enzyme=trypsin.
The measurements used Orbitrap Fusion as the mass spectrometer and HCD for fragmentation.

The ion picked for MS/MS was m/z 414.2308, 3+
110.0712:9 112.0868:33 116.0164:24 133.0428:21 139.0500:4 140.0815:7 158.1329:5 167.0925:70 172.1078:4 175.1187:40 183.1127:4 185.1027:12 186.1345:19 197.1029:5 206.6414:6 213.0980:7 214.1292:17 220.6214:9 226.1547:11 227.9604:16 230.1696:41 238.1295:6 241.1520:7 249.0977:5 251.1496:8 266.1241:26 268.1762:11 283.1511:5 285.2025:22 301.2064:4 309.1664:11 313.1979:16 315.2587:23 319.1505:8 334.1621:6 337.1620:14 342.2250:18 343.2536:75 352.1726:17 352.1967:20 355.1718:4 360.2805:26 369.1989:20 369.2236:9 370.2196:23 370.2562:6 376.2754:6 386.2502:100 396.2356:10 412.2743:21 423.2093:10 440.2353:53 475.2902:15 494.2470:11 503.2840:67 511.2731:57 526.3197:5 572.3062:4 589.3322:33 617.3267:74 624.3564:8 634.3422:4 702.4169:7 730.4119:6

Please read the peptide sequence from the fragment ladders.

Neutral precursor mass: 1239.671 Da, from m/z 414.2308 at charge 3+.

y series | from C-terminus | start H2O + H+ (19.018):
y1 175.1187: +156.1009 = R
y2 369.1989: +194.0802 = H(+57.02)
y3 440.2353: +71.0364 = A
y4 511.2731: +71.0378 = A
y5 624.3564: +113.0833 = L/I
From: last y ion; to: whole peptide (MH+); difference: 616.32 = a gap of unknown composition

b ions: N-terminus first, starting mass one proton (1.007):
b1 343.2536: +342.2463 = L/I with the terminal +229.16
b2 503.2840: +160.0304 = C(+57.02)
b3 617.3267: +114.0427 = N
b4 730.4119: +113.0852 = L/I

Answer: the peptide is [TMT6plex]-IC[Carbamidomethyl]NLAAH[Carbamidomethyl]R, with calculated mass 1239.671 Da. The steps do not tell L from I, so the letters chosen there are not shown by the ladders.

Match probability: 90%
Ions assigned:
110.0712	H immonium
112.0868	R-NH3 immonium
133.0428	C(cam) immonium
175.1187	y1+
185.1027	y2++
220.6214	y3++
230.1696	intact tag
238.1295	int(AH[Carbamidomethyl]-CO)
266.1241	int(AH[Carbamidomethyl])
315.2587	a1+
337.1620	int(AAH[Carbamidomethyl])
343.2536	b1+
352.1726	y2-NH3+
369.1989	y2+
423.2093	y3-NH3+
440.2353	y3+
475.2902	a2+
494.2470	y4-NH3+
503.2840	b2+
511.2731	y4+
589.3322	a3+
617.3267	b3+
624.3564	y5+
702.4169	a4+
730.4119	b4+